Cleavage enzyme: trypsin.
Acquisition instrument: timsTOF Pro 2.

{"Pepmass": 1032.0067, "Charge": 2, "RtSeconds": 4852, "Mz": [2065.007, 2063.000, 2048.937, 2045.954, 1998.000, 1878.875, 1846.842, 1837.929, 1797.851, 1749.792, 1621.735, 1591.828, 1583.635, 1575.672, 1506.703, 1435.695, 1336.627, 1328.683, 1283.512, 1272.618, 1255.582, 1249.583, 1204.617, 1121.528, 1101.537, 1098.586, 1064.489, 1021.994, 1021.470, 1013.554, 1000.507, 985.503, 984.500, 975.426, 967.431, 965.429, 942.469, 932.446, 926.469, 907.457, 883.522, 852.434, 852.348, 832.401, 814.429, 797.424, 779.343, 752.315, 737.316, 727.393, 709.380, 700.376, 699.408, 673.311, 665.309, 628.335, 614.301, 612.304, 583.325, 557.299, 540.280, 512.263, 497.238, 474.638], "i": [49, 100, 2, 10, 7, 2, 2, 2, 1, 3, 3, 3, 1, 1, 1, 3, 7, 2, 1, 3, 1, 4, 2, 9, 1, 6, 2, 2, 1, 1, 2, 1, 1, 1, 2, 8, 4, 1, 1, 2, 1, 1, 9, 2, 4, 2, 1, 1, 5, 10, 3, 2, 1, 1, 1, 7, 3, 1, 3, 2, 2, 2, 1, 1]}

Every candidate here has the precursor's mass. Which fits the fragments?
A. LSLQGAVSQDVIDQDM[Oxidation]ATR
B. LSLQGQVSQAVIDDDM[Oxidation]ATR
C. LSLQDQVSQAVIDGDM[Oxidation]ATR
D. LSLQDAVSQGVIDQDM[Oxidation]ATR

D.

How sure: 99%
Explained peaks: 557.30: b5, 628.34: b6, 709.38: b7-H2O, 727.39: b7, 737.32: y6, 814.43: b8, 852.35: y7, 965.43: y8, 1000.51: y9-CH4SO, 1064.49: y9, 1098.59: b11, 1121.53: y10, 1249.58: y11, 1272.62: y12-CH4SO, 1336.63: y12, 1435.70: y13, 1506.70: y14, 1621.74: y15, 1749.79: y16, 2063.00: precursor